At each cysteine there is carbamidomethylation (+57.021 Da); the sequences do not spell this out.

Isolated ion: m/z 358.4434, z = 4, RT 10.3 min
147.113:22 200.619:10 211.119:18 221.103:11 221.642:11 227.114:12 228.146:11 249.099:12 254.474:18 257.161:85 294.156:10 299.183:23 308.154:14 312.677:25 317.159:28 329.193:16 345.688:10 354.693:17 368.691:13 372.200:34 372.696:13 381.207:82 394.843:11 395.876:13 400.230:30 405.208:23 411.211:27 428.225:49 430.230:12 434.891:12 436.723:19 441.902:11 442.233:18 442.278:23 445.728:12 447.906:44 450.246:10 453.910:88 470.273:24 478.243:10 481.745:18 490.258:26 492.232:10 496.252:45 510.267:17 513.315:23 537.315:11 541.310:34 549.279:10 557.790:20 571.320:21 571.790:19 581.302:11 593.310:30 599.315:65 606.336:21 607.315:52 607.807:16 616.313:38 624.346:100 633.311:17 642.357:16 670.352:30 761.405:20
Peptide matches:
* AARELEHSRYAK: near certain, 98%
Elemental formula: C61H99N21O19
Matched intensity: 43%
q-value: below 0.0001
Order not fixed by the main ion series: R9-Y10
Fragment matches:
147.113 22 y1
200.619 10 n/a
211.119 18 n/a
221.103 11 n/a
221.642 11 n/a
227.114 12 n/a
228.146 11 internal-AR
249.099 12 n/a
254.474 18 y6^3+
257.161 85 n/a
294.156 10 n/a
299.183 23 b3
308.154 14 n/a
312.677 25 y5^2+
317.159 28 n/a
329.193 16 n/a
345.688 10 n/a
354.693 17 n/a
368.691 13 n/a
372.200 34 y6-18^2+
372.696 13 y6-17^2+
381.207 82 n/a
394.843 11 n/a
395.876 13 n/a
400.230 30 a4
405.208 23 b10^3+
411.211 27 n/a
428.225 49 b4
430.230 12 y10^3+
434.891 12 n/a
436.723 19 y7-18^2+
441.902 11 n/a
442.233 18 n/a
442.278 23 n/a
445.728 12 y7^2+
447.906 44 n/a
450.246 10 n/a
453.910 88 y11^3+
470.273 24 internal-AREL
478.243 10 internal-SRYA
481.745 18 n/a
490.258 26 n/a
492.232 10 n/a
496.252 45 n/a
510.267 17 n/a
513.315 23 a5
537.315 11 y4
541.310 34 b5
549.279 10 n/a
557.790 20 y9-18^2+
571.320 21 n/a
571.790 19 n/a
581.302 11 n/a
593.310 30 n/a
599.315 65 n/a
606.336 21 y5-18
607.315 52 n/a
607.807 16 n/a
616.313 38 n/a
624.346 100 y5
633.311 17 n/a
642.357 16 a6
670.352 30 b6
761.405 20 y6

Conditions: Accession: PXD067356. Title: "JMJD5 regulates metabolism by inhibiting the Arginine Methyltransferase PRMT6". Species in the dataset: Homo sapiens and Mus musculus. Sample details: genotype: JMJD5 catalytically dead mutant. For digestion, trypsin was used. Note that the data were acquired on Orbitrap Fusion Lumos with HCD fragmentation.